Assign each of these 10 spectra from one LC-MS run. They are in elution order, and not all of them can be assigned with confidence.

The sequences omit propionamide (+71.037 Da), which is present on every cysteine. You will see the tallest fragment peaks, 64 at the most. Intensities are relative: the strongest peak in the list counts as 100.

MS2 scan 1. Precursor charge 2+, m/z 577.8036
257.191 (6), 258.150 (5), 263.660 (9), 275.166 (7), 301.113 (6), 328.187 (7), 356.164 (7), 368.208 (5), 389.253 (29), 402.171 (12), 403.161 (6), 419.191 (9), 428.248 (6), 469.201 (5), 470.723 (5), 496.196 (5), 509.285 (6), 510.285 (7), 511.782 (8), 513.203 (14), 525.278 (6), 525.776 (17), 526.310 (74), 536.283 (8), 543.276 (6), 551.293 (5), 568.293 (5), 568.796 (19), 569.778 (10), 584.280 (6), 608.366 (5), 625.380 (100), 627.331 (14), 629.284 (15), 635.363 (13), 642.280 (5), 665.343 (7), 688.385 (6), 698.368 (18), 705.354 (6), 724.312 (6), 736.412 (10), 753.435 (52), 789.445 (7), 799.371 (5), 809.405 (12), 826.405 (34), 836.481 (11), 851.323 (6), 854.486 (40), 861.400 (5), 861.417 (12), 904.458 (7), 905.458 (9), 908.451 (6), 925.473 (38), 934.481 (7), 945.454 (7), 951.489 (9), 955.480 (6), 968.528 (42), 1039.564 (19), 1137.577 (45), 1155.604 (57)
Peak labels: 389.253 y3; 526.310 y4; 625.380 y5; 753.435 y6; 854.486 y7; 968.528 y8; 1039.564 y9; 301.113 b3; 629.284 b6; 509.285 y4-NH3; 736.412 y6-NH3; 836.481 y7-H2O; 951.489 y8-NH3; 511.782 y9-NH3(2+); 513.203 b5-NH3; 568.796 precursor-H2O(2+)
Peptide: DANTQVHTLR, secure

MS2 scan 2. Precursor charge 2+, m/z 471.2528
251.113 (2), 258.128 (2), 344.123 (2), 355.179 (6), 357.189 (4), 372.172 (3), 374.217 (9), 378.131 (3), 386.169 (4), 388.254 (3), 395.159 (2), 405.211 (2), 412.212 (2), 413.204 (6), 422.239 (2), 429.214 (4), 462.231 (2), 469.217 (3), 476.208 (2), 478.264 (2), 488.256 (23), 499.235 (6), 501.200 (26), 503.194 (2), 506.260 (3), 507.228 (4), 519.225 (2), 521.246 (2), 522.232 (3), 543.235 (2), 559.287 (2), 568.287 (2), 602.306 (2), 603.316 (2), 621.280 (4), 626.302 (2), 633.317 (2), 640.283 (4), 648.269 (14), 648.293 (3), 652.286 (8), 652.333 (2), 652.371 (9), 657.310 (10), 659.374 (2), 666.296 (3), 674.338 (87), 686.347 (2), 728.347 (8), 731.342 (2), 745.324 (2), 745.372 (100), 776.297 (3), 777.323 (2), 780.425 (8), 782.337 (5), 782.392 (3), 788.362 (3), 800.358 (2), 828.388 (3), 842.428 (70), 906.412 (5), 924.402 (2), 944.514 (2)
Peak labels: 374.217 y3; 488.256 y4; 674.338 y5; 745.372 y6; 842.428 y7; 568.287 b5; 357.189 y3-NH3; 657.310 y5-NH3; 728.347 y6-NH3; 413.204 y7-NH3(2+); 355.179 int. PAW; 469.217 int. PAWN
Peptide: VPAWNAQR, secure

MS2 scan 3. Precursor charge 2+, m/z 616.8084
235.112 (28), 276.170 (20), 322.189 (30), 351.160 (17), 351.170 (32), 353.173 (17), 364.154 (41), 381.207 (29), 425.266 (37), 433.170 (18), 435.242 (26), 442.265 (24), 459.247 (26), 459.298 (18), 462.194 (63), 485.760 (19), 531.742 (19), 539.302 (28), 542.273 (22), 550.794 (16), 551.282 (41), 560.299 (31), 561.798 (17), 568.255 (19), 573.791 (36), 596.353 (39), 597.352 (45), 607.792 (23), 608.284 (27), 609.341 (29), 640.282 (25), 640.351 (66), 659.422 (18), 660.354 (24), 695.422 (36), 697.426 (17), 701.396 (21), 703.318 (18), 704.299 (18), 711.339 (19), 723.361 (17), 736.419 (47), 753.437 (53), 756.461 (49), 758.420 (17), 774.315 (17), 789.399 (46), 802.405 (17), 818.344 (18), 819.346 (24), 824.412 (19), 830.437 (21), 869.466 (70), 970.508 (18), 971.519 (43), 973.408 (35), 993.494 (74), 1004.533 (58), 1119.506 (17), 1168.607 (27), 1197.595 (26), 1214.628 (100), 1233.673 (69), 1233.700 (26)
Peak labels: 459.298 y4; 596.353 y5; 695.422 y6; 869.466 y7; 435.242 y7(2+); 970.508 y8; 485.760 y8(2+); 364.154 b3; 774.315 b6; 973.408 b8; 442.265 y4-NH3; 235.112 a2; 607.792 precursor-H2O(2+); 608.284 precursor-NH3(2+)
Peptide: DFTCVHQALK, secure

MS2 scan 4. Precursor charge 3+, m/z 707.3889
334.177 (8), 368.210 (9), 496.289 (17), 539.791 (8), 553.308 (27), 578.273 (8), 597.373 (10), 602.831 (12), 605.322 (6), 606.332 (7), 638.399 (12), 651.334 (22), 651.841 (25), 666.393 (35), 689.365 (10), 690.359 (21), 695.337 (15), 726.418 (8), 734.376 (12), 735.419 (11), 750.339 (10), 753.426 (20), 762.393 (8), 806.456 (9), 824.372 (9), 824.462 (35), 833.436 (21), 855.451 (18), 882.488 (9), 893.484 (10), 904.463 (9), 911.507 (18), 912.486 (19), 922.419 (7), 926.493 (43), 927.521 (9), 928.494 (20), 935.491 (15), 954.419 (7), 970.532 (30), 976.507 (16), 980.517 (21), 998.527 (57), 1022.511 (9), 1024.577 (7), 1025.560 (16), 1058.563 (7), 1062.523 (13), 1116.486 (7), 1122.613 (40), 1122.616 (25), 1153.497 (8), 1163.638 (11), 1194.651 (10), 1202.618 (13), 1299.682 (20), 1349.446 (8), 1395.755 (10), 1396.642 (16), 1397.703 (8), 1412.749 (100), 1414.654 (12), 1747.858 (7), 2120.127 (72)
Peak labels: 597.373 y5; 726.418 y6; 855.451 y7; 926.493 y8; 1025.560 y9; 1122.616 y10; 605.322 y11(2+); 496.289 b4; 553.308 b5; 666.393 b6; 753.426 b7; 824.462 b8; 911.507 b9; 998.527 b10; 1194.651 b12; 762.393 b15(2+); 1747.858 b17; 735.419 b7-H2O; 368.210 b7-H2O(2+); 806.456 b8-H2O; 893.484 b9-H2O; 980.517 b10-H2O; 689.365 b14-NH3(2+); 638.399 a6; 970.532 a10; 2120.127 precursor
Peptide: RLPEGISASSPVAEEHSLIK, secure

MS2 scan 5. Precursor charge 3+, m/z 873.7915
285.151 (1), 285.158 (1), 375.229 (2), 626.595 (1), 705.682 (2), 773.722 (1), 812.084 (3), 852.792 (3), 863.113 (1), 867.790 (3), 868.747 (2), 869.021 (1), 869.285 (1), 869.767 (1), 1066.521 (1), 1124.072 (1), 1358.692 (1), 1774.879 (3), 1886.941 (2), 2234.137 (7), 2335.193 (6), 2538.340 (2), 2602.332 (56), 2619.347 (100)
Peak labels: 1358.692 y12; 1886.941 y17; 2234.137 y20; 2335.193 y21; 812.084 y22(3+); 285.158 b3; 1066.521 b20(2+); 867.790 precursor-H2O(3+); 2619.347 precursor
Peptide: QGVTPLHLASQEGHTDM[Oxidation]VTLLLDK, probable

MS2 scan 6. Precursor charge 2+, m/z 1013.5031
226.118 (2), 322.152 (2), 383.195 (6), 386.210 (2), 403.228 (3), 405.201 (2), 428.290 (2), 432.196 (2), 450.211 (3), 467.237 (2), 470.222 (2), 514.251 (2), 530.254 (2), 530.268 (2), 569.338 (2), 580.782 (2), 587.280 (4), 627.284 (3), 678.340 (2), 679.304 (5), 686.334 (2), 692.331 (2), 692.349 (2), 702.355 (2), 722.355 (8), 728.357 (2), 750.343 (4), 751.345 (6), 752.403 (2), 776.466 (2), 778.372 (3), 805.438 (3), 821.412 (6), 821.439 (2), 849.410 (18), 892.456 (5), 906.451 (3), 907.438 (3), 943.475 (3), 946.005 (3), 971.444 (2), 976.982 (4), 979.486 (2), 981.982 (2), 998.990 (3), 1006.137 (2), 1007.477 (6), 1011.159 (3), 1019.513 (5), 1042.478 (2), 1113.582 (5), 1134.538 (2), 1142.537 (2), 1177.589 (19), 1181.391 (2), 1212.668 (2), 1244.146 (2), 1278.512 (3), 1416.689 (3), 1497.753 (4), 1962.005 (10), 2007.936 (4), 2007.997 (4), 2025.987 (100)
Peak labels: 322.152 y2; 450.211 y3; 692.331 y5; 805.438 y6; 892.456 y7; 1007.477 y8; 1177.589 y10; 383.195 b4; 530.268 b5; 587.280 b6; 750.343 b7; 849.410 b8; 906.451 b9; 1019.513 b10; 1134.538 b11; 943.475 y8-CH4SO; 1113.582 y10-CH4SO; 580.782 y10-NH3(2+); 821.412 a8; 2025.987 precursor; 679.304 int. PVDFGY
Peptide: APVDFGYVGIDSILEQM[Oxidation]R, secure

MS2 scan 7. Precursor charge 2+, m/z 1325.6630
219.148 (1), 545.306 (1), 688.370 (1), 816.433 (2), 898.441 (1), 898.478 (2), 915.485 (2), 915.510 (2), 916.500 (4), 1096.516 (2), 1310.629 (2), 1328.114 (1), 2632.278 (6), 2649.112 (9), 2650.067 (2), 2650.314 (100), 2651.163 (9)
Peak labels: 1096.516 y9; 688.370 b7; 816.433 b8; 915.485 b9; 898.478 b9-NH3; 2650.314 precursor
Peptide: ELGAFGLQVPSELGGVGLCNTQYAR, uncertain

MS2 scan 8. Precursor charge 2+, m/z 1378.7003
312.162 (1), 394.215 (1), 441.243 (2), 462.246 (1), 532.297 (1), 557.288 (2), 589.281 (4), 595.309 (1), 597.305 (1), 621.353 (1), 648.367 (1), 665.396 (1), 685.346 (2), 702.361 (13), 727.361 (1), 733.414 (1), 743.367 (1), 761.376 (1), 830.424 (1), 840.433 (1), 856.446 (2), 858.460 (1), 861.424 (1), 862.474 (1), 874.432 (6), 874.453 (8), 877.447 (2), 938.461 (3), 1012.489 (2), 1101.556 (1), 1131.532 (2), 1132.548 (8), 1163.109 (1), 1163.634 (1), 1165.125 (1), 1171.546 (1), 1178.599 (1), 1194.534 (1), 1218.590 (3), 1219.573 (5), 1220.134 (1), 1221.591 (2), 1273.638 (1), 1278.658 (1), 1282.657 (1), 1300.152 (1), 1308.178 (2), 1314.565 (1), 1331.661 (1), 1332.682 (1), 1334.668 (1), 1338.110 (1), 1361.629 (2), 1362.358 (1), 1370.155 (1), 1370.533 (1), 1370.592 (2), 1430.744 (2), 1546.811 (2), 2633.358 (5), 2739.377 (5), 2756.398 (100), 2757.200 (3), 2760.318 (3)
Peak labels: 462.246 y3; 733.414 y6; 1131.532 y10; 1218.590 y11; 1331.661 y12; 1430.744 y13; 589.281 b5; 702.361 b6; 874.453 b8; 830.424 y7-H2O; 1334.668 y24-NH3(2+); 856.446 b8-H2O
Peptide: AAPYWITAPQNLVLSPGEDGTLICR, probable

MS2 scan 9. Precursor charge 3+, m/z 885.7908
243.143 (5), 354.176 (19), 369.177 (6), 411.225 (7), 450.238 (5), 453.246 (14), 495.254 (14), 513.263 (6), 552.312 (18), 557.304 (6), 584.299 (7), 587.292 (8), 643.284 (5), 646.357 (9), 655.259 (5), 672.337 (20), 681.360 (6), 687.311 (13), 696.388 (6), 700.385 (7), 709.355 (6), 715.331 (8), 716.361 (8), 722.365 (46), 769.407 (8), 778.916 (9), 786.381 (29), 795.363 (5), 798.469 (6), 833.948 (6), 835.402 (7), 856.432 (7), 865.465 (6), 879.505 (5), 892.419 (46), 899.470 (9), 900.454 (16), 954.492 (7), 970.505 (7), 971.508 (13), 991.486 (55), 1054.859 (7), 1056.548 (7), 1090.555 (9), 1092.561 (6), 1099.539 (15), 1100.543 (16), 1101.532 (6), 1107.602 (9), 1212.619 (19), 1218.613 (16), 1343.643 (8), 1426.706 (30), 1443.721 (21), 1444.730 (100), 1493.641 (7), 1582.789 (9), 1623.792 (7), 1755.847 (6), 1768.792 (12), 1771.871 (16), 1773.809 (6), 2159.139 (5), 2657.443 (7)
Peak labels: 411.225 y3; 672.337 y5; 835.402 y6; 892.419 y7; 991.486 y8; 1090.555 y9; 1218.613 y10; 1443.721 y12; 722.365 y12(2+); 778.916 y13(2+); 513.263 b5; 687.311 b6; 786.381 b7; 899.470 b8; 970.505 b9; 1099.539 b10; 1212.619 b11; 1426.706 y12-NH3; 495.254 b5-H2O; 354.176 int. PQQ; 453.246 int. PQQV; 552.312 int. PQQVV; 1100.543 b10 isotope
Peptide: EALAQCVLAEIPQQVVGYFNTYK, secure

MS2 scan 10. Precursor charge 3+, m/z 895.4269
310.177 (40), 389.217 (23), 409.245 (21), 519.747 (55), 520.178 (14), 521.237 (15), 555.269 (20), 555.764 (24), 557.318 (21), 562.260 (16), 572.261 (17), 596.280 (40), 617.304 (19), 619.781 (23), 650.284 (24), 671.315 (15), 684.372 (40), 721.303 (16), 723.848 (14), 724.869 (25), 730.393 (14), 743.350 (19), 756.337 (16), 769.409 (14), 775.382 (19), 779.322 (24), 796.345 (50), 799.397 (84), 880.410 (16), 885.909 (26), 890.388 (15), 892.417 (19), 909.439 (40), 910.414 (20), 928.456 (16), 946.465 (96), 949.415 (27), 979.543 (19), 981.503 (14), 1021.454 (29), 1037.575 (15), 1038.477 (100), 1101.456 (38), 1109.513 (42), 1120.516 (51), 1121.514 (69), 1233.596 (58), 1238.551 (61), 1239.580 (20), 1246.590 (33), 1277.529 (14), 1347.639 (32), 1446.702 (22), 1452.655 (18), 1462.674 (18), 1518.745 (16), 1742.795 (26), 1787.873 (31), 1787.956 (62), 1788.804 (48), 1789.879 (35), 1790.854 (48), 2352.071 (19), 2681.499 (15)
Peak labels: 310.177 y2; 409.245 y3; 684.372 y5; 799.397 y6; 946.465 y7; 1120.516 y8; 1233.596 y9; 617.304 y9(2+); 1347.639 y10; 1446.702 y11; 723.848 y11(2+); 389.217 b3; 796.345 b6; 909.439 b7; 1038.477 b8; 1109.513 b9; 1238.551 b10; 928.456 y7-H2O; 650.284 b5-NH3; 779.322 b6-NH3; 892.417 b7-NH3; 1021.454 b8-NH3; 1121.514 y8 isotope
Peptide: QFLYDEIEAEVNLCFDQFVYK, secure

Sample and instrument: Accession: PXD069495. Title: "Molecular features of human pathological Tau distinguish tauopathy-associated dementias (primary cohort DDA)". Sample: Homo sapiens. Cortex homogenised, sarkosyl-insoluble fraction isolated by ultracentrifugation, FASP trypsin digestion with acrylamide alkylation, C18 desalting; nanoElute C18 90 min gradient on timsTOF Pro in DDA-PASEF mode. Conditions of this sample: material: cerebral cortex; clinical group: chronic traumatic encephalopathy; extract: sarkosyl-insoluble fraction. Protease: trypsin. The mass spectrometer used for acquisition was timsTOF Pro.